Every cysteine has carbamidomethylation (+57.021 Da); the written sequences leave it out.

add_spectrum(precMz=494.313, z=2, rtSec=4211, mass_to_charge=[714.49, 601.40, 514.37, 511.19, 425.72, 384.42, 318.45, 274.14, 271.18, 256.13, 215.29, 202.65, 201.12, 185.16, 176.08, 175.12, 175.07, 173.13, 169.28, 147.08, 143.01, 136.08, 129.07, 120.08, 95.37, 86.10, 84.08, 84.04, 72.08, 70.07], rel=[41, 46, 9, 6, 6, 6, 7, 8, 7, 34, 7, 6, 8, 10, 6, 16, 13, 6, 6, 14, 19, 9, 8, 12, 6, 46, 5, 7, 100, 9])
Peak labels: {"immonium V": 72.08, "y(5)": 601.40, "immonium L/I": 86.10, "y(6)": 714.49, "b(3)-H2O": 256.13, "y(1)": 175.12, "a(2)": 147.08, "b(2)": 175.07, "y(4)": 514.37, "b(3)": 274.14, "internal IS": 201.12, "y(2)-NH3": 271.18, "internal IS-CO": 173.13}
Sequence: SSVISLILR 0.99
Mods: none
Monoisotopic mass: 986.6124 Da
Share of listed intensity explained: 72%
Precursor neutral mass: 986.611 Da
Residues whose order the peaks leave open: none

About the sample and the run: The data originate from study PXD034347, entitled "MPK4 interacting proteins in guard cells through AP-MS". The sample was sourced from Arabidopsis thaliana. Recorded for this sample: treatment: bait: anti-FLAG immunoprecipitation; extract: anti-FLAG immunoprecipitate. The sample was digested using trypsin. Instrument: Q Exactive (fragmentation by HCD).